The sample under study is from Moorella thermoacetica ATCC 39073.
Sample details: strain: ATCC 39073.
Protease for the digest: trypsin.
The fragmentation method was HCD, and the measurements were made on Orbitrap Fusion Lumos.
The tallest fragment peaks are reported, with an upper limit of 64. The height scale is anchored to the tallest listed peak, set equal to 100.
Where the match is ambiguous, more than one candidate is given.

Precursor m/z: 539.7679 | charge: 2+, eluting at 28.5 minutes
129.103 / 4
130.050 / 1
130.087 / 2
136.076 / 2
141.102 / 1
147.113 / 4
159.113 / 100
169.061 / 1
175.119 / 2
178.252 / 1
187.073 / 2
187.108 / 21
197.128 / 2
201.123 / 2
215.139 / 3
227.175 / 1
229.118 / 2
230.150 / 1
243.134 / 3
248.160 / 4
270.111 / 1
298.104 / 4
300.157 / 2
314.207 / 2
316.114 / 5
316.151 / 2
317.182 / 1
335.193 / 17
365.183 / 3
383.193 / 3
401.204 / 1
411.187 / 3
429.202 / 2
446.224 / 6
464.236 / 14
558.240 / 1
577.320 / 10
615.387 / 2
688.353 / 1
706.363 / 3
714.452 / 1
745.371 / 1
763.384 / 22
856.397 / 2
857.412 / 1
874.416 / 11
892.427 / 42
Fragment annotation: y1 = 147.113; y2 = 248.160; y3 = 335.193; y4 = 464.236; y5 = 577.320; y6 = 706.363; y7 = 763.384; y8 = 892.427; b2 = 187.108; b3 = 316.151; y1-H2O = 129.103; y1-NH3 = 130.087; y2-H2O = 230.150; y3-H2O = 317.182; y4-H2O = 446.224; y6-H2O = 688.353; y7-H2O = 745.371; y8-H2O = 874.416; a2 = 159.113; int EG-H2O = 169.061; int EG = 187.073; int VE-CO = 201.123; int EI-CO = 215.139; int VE = 229.118; int EI = 243.134; int EGE-H2O = 298.104; int GEI = 300.157; int EGE = 316.114; int EGEI = 429.202
Best candidate: SVEGEIESTK
Certainty: secure
Formula: C44H75N11O20; Monoisotopic mass: 1077.5190 Da; Precursor error: +2.1 ppm; Intensity explained: 91%; Bonds covered: 8 of 9; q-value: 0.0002; Observed mass: 1077.521 Da; Cleavage: one end was not made by the enzyme